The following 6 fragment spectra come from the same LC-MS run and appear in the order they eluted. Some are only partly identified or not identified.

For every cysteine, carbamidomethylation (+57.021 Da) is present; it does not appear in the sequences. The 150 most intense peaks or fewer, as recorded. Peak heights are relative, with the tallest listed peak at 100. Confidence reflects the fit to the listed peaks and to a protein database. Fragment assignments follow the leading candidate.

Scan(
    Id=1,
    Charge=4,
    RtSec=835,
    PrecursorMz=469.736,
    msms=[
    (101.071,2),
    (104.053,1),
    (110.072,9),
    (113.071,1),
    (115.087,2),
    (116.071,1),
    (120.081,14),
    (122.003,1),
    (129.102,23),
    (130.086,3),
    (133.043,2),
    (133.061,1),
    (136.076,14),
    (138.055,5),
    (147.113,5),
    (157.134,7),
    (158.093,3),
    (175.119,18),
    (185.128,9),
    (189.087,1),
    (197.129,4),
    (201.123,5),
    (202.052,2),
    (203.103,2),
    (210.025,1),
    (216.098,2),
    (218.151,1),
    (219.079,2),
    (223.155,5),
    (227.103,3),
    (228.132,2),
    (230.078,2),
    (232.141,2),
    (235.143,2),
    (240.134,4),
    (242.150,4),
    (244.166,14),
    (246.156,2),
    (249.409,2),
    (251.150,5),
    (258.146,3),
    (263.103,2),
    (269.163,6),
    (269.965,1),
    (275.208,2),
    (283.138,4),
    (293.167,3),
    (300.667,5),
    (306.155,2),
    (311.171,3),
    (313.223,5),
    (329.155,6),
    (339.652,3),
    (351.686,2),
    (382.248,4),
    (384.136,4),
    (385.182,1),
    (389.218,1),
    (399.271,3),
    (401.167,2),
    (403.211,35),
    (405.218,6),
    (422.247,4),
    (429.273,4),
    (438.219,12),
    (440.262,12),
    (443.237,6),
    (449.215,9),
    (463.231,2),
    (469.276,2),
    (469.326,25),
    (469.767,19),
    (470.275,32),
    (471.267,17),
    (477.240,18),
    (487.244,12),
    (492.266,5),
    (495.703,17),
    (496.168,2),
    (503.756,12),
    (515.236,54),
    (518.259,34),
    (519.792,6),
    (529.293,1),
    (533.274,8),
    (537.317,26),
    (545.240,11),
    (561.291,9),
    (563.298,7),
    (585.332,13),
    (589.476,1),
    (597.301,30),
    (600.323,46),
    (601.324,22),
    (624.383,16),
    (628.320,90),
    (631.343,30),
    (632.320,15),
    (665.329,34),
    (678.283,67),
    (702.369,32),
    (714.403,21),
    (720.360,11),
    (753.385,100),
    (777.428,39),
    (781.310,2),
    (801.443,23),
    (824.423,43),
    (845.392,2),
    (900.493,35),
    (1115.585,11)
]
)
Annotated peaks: {"175.119": "y1", "306.155": "y2", "403.211": "y3", "702.369": "y6", "351.686": "y6^2", "801.443": "y7", "900.493": "y8", "219.079": "b2", "158.093": "y1-NH3", "104.053": "imm(M)", "110.072": "imm(H)", "136.076": "imm(Y)"}
Peptide call: AM(ox)ETLNYHVVNGKPMR (0.90)
Matched intensity: 13% | Bond coverage: 7 of 15

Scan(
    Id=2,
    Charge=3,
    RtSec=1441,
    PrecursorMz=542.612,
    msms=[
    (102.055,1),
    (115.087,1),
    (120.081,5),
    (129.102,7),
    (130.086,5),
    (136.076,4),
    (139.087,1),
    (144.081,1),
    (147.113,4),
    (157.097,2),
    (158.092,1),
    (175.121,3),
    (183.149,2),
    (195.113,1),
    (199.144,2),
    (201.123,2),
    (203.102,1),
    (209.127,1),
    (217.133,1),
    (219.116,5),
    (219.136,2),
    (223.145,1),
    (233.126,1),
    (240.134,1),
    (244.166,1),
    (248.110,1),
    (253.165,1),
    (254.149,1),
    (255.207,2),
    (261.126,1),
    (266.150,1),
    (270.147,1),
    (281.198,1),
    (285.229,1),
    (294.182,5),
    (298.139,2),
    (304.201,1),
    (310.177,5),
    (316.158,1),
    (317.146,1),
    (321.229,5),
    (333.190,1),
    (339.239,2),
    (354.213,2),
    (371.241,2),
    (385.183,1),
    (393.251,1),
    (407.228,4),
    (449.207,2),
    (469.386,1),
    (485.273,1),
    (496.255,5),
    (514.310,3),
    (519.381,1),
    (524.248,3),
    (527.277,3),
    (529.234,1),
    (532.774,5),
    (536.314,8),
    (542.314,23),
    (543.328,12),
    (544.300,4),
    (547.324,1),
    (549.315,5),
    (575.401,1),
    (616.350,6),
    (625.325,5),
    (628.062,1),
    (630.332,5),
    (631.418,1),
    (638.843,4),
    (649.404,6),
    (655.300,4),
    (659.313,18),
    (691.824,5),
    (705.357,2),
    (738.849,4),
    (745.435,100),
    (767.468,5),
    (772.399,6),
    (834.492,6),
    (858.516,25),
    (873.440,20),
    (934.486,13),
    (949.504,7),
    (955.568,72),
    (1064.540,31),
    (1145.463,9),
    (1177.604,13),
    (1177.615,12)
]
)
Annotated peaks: {"147.113": "y1", "294.182": "y2", "536.314": "y4", "649.404": "y5", "834.492": "y7", "949.504": "y8", "1064.540": "y9", "532.774": "y9^2", "1177.615": "y10", "638.843": "y11^2", "203.102": "b2", "449.207": "b4", "129.102": "y1-H2O", "130.086": "y1-NH3", "630.332": "y11-NH3^2", "659.313": "b6-H2O", "120.081": "imm(F)"}
Peptide call: TTM(ox)VLDDGQLNKFK (0.99)
Matched intensity: 24% | Bond coverage: 10 of 13
Looks chimeric with: KPLPVFQVR [z=2] - b3 339.239, y4 549.315, y6 745.435, y7 858.516, y8 955.568

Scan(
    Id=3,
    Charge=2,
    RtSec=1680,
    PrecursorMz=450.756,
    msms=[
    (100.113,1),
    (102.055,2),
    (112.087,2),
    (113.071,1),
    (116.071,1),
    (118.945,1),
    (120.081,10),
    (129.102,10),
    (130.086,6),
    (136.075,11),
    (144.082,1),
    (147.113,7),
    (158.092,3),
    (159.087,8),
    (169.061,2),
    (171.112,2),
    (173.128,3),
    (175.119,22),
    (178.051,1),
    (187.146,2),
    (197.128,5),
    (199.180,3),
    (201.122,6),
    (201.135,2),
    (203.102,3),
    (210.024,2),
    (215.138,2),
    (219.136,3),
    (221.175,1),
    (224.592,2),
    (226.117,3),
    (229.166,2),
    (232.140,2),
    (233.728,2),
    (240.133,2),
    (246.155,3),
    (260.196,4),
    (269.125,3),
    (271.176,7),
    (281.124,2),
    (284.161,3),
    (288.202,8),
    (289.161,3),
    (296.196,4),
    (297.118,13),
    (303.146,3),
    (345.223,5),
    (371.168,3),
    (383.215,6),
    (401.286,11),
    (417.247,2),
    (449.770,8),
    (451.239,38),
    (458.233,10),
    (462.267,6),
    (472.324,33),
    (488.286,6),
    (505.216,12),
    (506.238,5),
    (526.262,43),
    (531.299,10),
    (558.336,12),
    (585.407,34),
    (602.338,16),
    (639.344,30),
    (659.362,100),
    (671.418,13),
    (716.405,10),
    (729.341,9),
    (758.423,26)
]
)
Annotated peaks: {"175.119": "y1", "288.202": "y2", "345.223": "y3", "531.299": "y4", "602.338": "y5", "659.362": "y6", "758.423": "y7", "158.092": "y1-NH3", "271.176": "y2-NH3", "112.087": "imm(R-NH3)"}
Peptide call: AAVGAWGLR (0.99)
Matched intensity: 31% | Bond coverage: 7 of 8

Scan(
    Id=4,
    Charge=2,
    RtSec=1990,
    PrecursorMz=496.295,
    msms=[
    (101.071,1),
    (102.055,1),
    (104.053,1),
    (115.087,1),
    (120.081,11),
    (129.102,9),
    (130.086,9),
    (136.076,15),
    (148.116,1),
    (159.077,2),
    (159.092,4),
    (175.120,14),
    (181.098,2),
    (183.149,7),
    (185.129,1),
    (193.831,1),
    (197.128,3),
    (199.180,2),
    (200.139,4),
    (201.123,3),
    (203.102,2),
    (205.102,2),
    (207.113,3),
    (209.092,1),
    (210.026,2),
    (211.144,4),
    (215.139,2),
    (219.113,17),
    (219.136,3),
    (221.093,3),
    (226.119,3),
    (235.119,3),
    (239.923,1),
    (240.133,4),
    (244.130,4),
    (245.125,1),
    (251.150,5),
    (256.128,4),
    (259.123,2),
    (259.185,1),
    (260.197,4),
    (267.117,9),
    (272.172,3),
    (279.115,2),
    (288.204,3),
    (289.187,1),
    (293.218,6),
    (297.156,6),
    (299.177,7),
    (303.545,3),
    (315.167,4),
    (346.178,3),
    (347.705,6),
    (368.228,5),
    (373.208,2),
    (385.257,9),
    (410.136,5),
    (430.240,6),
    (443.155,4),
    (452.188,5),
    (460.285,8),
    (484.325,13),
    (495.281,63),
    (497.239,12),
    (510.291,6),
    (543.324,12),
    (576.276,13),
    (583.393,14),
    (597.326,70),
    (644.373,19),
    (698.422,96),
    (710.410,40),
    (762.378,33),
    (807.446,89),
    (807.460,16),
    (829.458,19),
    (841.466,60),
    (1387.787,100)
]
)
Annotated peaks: {"260.197": "y2", "510.291": "y4", "597.326": "y5", "710.410": "y6", "807.460": "y7", "185.129": "b2", "129.102": "y1-H2O", "130.086": "y1-NH3", "136.076": "imm(Y)"}
Peptide call: LAPLSYSLK (0.99)
Matched intensity: 18% | Bond coverage: 5 of 8

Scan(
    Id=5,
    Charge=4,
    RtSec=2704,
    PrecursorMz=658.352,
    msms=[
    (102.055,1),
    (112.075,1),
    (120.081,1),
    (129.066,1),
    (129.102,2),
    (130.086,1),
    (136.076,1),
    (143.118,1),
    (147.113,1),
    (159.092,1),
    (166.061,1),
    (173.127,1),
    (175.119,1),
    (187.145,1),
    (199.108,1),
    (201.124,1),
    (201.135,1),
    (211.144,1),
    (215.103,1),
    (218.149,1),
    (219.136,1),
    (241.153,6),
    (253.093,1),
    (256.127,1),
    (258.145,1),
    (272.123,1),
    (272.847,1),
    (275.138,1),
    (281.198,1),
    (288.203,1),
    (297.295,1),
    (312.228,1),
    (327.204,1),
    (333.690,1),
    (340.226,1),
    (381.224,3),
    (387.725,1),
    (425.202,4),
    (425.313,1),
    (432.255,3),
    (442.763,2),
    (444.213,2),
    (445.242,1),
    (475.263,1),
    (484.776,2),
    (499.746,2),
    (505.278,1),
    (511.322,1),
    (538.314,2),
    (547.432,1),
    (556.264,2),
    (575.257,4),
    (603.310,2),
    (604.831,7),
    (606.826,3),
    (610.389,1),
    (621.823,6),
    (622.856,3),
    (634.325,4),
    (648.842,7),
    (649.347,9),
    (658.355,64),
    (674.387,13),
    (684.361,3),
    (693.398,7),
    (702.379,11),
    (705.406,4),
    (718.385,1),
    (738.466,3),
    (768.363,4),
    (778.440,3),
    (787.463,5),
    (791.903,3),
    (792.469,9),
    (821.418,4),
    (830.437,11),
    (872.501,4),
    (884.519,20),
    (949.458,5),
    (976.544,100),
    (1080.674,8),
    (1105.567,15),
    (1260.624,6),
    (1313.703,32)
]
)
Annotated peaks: {"175.119": "y1", "288.203": "y2", "432.255": "y4", "674.387": "y6", "787.463": "y7", "884.519": "y8", "442.763": "y8^2", "272.123": "b3", "444.213": "b5", "1260.624": "b12", "129.102": "a2", "102.055": "imm(E)", "136.076": "imm(Y)"}
Peptide call: GVDATKYSHSTIVQTSAPIELGSLR (0.90)
Matched intensity: 13% | Bond coverage: 9 of 24

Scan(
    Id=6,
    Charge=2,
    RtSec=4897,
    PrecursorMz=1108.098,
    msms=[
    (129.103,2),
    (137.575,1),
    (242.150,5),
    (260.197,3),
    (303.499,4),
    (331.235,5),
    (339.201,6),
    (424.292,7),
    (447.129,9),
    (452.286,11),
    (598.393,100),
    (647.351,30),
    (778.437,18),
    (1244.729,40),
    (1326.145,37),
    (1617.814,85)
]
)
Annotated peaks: {"260.197": "y2", "331.235": "y3", "598.393": "y6", "1244.729": "y12", "242.150": "b3", "1617.814": "b16", "129.103": "y1-H2O", "339.201": "int. PGLA", "447.129": "int. CGND", "452.286": "int. PGLAL", "647.351": "int. PHLIAD"}
Peptide call: AGLLCGNDGLPHLIADPGLALK (0.60)

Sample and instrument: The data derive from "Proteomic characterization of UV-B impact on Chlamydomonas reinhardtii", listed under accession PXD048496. The sample was taken from Chlamydomonas reinhardtii. Peptides were generated by digestion with trypsin. MS instrument: Q Exactive HF.